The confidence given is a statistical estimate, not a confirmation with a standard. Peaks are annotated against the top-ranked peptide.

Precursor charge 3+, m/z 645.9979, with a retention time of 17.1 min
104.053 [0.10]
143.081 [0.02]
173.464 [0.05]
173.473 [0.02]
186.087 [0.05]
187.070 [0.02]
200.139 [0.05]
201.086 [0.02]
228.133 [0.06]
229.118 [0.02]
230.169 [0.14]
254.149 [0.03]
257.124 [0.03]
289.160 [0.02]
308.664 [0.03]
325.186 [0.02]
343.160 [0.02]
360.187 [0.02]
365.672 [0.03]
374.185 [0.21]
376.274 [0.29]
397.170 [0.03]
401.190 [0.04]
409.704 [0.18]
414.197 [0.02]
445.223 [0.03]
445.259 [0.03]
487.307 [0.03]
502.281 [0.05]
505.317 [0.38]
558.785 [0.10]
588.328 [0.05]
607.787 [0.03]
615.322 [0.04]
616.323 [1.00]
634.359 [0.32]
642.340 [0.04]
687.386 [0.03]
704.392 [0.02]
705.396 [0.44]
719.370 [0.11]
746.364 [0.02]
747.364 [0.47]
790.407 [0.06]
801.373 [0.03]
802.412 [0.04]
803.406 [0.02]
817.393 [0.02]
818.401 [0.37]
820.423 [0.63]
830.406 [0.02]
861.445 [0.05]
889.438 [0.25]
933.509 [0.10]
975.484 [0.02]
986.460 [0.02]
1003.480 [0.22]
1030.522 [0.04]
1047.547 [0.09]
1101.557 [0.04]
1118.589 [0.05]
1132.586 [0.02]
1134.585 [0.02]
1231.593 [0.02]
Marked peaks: 616.323 -> b5; 820.423 -> y5; 747.364 -> b6; 705.396 -> y4; 505.317 -> y2; 818.401 -> b7; 634.359 -> y3; 376.274 -> y1; 889.438 -> b8; 1003.480 -> b9; 230.169 -> intact tag; 719.370 -> a6; 104.053 -> imm. M; 933.509 -> y6; 1047.547 -> y7; 790.407 -> a7; 228.133 -> internal NL; 1118.589 -> y8; 502.281 -> b4; 200.139 -> internal NL-28; 186.087 -> internal AN; 588.328 -> a5; 861.445 -> a8; 1030.522 -> y7-17; 802.412 -> y5-18; 1101.557 -> y8-17; 801.373 -> b7-17; 487.307 -> y2-18; 257.124 -> internal AAN; 687.386 -> y4-18; 445.259 -> b3; 201.086 -> internal AE; 229.118 -> internal LD; 343.160 -> internal NLD; 143.081 -> internal AA; 1231.593 -> b11; 746.364 -> y12^2; 975.484 -> a9; 986.460 -> b9-17; 414.197 -> internal ANLD; 187.070 -> internal DA
Sequence: [+229.1629]-GGTGNMAANLDAEEK[+229.1629] [99%]
Modified residues: a TMT 6/10/11-plex tag on the N-terminus and a TMT 6/10/11-plex tag on K15
Chemical formula: C74[13C]8H136N20[15N]2O29S
Theoretical neutral mass: 1934.9773 Da
Explained intensity: 84%
Bonds covered: 12 of 14
Order not shown by the fragments: G1-T3

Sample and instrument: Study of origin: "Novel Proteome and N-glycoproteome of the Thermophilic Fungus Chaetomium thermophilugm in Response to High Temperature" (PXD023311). The sample was prepared from Thermochaetoides thermophila. The sample: strain: CGMCC 3.17990; material: mycelium; medium: CCM medium; time: 3 days growth; temperature: 30, 50 and 55 °C mixed in one TMT set; fraction: 5. Protein digestion was performed with trypsin. Run on Q Exactive Plus, fragmented with HCD.